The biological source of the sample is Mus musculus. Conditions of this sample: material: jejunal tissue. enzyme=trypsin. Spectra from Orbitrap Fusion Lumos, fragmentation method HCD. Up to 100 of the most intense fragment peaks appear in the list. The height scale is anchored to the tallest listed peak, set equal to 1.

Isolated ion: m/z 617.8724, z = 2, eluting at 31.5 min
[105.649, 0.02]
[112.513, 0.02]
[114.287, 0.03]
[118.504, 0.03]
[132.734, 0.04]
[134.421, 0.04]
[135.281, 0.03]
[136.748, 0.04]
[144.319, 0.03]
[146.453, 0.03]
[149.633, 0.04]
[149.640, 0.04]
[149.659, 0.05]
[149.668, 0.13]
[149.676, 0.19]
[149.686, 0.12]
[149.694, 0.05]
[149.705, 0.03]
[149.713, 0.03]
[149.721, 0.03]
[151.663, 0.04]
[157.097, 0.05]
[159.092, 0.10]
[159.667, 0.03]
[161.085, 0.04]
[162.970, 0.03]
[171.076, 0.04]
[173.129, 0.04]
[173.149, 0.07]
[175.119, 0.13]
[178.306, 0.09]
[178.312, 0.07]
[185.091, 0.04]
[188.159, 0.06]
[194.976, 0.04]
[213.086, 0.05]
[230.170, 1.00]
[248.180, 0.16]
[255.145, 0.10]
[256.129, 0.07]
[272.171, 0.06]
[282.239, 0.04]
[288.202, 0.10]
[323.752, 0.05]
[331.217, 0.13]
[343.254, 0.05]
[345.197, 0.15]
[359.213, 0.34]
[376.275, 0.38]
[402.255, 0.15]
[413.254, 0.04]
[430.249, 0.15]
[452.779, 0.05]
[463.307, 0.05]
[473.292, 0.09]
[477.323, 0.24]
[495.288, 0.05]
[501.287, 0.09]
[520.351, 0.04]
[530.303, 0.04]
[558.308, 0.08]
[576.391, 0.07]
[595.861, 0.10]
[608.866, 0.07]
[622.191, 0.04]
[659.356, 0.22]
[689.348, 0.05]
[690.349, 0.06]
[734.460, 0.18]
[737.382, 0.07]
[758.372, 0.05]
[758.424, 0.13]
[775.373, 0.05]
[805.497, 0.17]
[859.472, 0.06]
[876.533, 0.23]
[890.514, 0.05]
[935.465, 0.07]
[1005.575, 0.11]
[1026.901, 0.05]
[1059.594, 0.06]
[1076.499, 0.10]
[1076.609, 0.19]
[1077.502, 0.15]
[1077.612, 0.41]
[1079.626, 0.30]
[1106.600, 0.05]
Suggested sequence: [TMT6plex]-EAAGTVTK[TMT6plex] (high)
Mods: a TMT 6/10/11-plex tag on the N-terminus and a TMT 6/10/11-plex tag on K8; Formula: C48[13C]8H97N11[15N]2O17; Calculated mass: 1233.7334 Da; Share of listed intensity explained: 43%; Bond coverage: 7 of 7; Protein: Sorbitol dehydrogenase (Sord, Q64442); Taxon: Mus musculus; Peptide ends: one end was not made by the enzyme
Labelled peaks:
| m/z | ion |
|---|---|
| 230.170 | cleaved tag |
| 331.217 | a1 |
| 359.213 | b1 |
| 376.275 | y1 |
| 402.255 | a2 |
| 430.249 | b2 |
| 473.292 | a3 |
| 477.323 | y2 |
| 501.287 | b3 |
| 558.308 | b4 |
| 576.391 | y3 |
| 608.866 | parent-H2O²⁺ |
| 659.356 | b5 |
| 734.460 | y5 |
| 758.424 | b6 |
| 805.497 | y6 |
| 859.472 | b7 |
| 876.533 | y7 |